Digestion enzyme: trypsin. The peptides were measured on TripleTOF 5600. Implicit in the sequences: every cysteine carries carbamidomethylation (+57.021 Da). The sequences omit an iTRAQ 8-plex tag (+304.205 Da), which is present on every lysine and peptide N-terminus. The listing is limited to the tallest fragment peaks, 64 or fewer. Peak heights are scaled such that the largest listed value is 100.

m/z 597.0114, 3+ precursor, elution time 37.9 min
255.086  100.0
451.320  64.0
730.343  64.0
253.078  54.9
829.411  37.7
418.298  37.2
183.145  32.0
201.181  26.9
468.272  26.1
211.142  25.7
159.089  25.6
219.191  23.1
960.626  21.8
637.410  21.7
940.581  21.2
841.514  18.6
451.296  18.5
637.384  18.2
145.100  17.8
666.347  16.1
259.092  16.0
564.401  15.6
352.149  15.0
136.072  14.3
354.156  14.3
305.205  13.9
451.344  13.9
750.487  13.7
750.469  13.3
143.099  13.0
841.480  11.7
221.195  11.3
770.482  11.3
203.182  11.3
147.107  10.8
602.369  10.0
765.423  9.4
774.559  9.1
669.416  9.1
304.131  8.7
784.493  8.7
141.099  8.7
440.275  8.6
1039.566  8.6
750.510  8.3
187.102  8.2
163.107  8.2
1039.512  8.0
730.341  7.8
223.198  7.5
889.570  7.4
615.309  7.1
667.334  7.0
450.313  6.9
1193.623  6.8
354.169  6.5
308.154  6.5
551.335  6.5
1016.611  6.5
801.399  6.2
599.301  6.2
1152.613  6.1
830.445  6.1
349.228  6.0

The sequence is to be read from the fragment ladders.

Precursor m/z 597.0114, charge 3+, neutral mass 1788.012 Da.

Beginning at water plus a proton (19.018), read the y ions from the C-terminus:
y1 451.320: +432.302 = K(+304.21)
y2 637.410: +186.090 = W
y3 750.487: +113.077 = L/I
y5 960.626: +210.139 = perhaps L/I + P (order unknown)
From the end of the y ladder to the whole peptide (MH+): 828.39 = an unread stretch

b ladder from the N-terminus, baseline proton = 1.007:
b1 468.272: +467.265 = Y with the terminal +304.21
b2 615.309: +147.037 = M(+15.99)
b3 730.341: +115.032 = D
b4 829.411: +99.070 = V
b? 1152.613: +323.202 = an unread stretch
Delta (MH+ - H2O - last b): 618.40 = perhaps K(+304.21) + W (order unknown)

Reading, N- to C-terminus: YM(ox)DV<210.139>LWK (unresolved stretches are given as masses). L = Leu or Ile.

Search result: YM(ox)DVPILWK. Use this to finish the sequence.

PI accounts for the 210.139 gap (calc. 210.137).
The whole peptide comes to 1788.011 Da, against 1788.012 measured.

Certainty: 99%
Matched peaks: y(1) 451.320, y(2) 637.410, y(3) 750.487, y(5) 960.626, b(1) 468.272, b(2) 615.309, b(3) 730.341, b(4) 829.411, b(7) 1152.613, b(3)-CH4SO 666.347, a(1) 440.275, imm W 159.089